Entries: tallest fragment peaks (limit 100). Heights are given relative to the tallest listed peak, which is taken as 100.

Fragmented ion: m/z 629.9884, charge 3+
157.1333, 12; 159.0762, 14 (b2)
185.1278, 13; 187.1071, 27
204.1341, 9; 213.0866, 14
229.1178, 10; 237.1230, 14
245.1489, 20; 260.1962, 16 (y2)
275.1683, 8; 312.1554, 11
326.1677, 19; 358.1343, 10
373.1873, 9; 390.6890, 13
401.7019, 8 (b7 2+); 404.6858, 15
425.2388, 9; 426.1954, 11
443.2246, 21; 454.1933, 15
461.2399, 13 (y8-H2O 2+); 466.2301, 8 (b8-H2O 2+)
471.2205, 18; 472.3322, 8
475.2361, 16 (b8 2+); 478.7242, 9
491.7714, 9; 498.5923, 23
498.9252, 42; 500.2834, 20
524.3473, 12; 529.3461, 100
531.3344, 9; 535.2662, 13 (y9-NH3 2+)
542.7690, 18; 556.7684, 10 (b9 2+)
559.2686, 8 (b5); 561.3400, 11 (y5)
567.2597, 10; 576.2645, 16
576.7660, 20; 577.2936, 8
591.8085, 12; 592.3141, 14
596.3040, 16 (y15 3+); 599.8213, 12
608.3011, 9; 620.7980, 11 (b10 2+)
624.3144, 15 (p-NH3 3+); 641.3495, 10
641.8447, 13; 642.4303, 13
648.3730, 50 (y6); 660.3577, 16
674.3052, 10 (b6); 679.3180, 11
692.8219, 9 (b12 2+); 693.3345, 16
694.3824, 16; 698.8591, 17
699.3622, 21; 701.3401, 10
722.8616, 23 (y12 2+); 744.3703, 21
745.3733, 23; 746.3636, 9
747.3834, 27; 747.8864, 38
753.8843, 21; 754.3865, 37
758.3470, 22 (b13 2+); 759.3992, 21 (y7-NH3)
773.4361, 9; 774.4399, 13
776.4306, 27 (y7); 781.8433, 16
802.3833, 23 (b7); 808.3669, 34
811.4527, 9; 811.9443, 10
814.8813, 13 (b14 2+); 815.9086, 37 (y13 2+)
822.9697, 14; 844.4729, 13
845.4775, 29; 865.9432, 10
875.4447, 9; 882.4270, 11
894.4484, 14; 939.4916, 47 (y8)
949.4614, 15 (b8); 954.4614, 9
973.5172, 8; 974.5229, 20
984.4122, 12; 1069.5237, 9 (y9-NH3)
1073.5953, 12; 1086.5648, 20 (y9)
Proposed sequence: TGVK(+58.01)DDKFYQSGMLLK [more likely than not, 75%]; alternatively other [less likely, 25%]

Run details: Experimental condition: material: cell lysate; treatment: vehicle (DMSO); time: 4 h. Protease used: trypsin. The mass spectrometer was Orbitrap Fusion.